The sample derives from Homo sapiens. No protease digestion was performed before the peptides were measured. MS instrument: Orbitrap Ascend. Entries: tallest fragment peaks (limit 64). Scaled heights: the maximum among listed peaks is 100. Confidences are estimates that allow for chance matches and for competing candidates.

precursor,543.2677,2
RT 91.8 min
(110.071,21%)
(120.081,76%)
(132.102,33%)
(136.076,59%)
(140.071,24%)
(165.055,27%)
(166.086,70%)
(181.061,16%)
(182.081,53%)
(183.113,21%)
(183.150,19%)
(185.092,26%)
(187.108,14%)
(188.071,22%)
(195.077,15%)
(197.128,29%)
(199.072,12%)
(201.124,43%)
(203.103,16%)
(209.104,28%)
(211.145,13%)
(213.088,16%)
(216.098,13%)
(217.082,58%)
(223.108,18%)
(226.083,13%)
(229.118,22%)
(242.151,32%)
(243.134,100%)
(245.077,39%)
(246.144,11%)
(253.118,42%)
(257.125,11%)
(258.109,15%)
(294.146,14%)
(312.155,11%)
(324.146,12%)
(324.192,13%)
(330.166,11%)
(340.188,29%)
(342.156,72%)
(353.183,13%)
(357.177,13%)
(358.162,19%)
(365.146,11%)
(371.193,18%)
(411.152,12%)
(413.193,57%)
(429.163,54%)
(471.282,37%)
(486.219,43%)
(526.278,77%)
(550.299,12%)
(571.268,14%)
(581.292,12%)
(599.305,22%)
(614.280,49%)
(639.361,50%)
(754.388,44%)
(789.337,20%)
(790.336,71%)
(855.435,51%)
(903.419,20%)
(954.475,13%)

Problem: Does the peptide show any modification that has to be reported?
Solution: No, there is none to report.

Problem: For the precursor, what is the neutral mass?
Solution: Using (m/z − 1.00728) × 2, the mass is 1084.521 Da.

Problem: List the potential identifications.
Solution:
* ETTDLLAHW, 99%

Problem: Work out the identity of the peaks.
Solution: 526.278 is y(4) | 342.156 is y(2) | 413.193 is y(3) | 429.163 is b(4)-H2O | 855.435 is y(7) | 639.361 is y(5) | 754.388 is y(6) | 110.071 is imm H | 213.088 is b(2)-H2O | 203.103 is a(2) | 324.146 is y(2)-H2O | 312.155 is int(TDL-H2O) | 330.166 is int(TDL)
Further peaks fit a co-eluting peptide: DELQQPLEL (2+), giving 132.102 is y(1) | 245.077 is b(2) | 358.162 is b(3) | 471.282 is y(4) | 486.219 is b(4) | 614.280 is b(5)